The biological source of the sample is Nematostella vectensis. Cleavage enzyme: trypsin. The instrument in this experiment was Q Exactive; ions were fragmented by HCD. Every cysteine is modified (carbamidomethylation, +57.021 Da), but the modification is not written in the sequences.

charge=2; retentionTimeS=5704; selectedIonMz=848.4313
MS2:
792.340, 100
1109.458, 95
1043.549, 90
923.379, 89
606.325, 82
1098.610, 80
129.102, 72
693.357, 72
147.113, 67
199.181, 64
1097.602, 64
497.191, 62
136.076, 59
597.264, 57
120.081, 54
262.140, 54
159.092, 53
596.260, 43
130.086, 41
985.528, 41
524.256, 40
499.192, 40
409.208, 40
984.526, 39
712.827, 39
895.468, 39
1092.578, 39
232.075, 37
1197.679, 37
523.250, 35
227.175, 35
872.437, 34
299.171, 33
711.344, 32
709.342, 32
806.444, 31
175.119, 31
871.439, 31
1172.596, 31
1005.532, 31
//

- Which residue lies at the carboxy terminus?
  Lysine, symbol K.

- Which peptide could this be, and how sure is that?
  ILDDFSAQISPAQYK
Confidence in the match: 0.99
Alternative assignments: none

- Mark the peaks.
  y1 at 147.113 | y5 at 606.325 | y6 at 693.357 | y7 at 806.444 | y9 at 1005.532 | y10 at 1092.578 | b2 at 227.175 | y1-H2O at 129.102 | y1-NH3 at 130.086 | a2 at 199.181 | F immonium at 120.081 | Y immonium at 136.076

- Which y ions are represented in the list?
  y1, y5, y6, y7, y9 and y10.